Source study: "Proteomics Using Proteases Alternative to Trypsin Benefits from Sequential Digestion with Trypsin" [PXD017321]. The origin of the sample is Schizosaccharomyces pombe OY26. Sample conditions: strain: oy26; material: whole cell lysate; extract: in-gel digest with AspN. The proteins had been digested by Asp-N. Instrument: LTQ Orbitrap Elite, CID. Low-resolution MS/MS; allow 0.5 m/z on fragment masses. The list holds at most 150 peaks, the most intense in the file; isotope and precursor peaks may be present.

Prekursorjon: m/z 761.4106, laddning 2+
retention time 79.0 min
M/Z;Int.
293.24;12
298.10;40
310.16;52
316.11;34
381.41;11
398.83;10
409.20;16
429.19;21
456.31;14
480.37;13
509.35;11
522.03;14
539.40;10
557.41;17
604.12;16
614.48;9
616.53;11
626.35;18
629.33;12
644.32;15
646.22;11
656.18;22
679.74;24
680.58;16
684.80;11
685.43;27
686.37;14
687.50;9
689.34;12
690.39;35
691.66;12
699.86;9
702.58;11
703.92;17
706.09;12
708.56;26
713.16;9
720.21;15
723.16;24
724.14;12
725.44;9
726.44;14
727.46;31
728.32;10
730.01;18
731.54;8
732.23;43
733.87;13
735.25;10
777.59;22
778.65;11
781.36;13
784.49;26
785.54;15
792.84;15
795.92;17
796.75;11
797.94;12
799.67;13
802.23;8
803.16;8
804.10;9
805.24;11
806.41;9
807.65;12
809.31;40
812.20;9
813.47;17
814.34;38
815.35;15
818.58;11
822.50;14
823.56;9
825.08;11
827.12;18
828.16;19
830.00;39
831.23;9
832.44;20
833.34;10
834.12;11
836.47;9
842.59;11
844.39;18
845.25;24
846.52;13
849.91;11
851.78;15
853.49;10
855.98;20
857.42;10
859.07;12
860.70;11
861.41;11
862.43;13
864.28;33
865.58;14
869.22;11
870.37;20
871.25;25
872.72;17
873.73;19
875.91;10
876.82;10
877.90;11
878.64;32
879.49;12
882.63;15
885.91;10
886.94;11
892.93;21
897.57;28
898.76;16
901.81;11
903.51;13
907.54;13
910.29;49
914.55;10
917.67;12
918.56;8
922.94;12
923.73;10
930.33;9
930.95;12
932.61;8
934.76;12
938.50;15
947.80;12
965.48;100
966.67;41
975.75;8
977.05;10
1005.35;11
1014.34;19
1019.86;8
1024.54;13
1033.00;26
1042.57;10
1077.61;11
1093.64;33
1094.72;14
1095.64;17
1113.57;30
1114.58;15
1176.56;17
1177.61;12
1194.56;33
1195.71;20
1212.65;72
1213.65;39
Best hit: [+42.0106]-GSELKSTSPLAVKY (99%)
Mods: acetylation on the N-terminus
Calculated mass: 1520.8086 Da
Precursor mass error: -1.3 ppm
Explained intensity: 28%
Bonds covered: 8 of 13
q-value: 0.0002
Protein: Eukaryotic translation initiation factor 3 subunit E (int6, O94513)
Protein's organism: Schizosaccharomyces pombe
Observed mass: 1520.807 Da
Annotation:
| m/z | ion |
|---|---|
| 298.10 | b3-H2O+ |
| 310.16 | y2+ |
| 316.11 | b3+ |
| 409.20 | y3+ |
| 429.19 | b4+ |
| 480.37 | y4+ |
| 626.35 | b6-H2O+ |
| 644.32 | b6+ |
| 690.39 | y6+ |
| 814.34 | b8-H2O+ |
| 832.44 | b8+ |
| 833.34 | b8+ iso1 |
| 878.64 | y8+ |
| 879.49 | y8+ iso1 |
| 965.48 | y9+ |
| 966.67 | y9+ iso1 |
| 1024.54 | b10-H2O+ |
| 1042.57 | b10+ |
| 1093.64 | y10+ |
| 1094.72 | y10+ iso1 |
| 1113.57 | b11+ |
| 1114.58 | b11+ iso1 |
| 1212.65 | b12+ |
| 1213.65 | b12+ iso1 |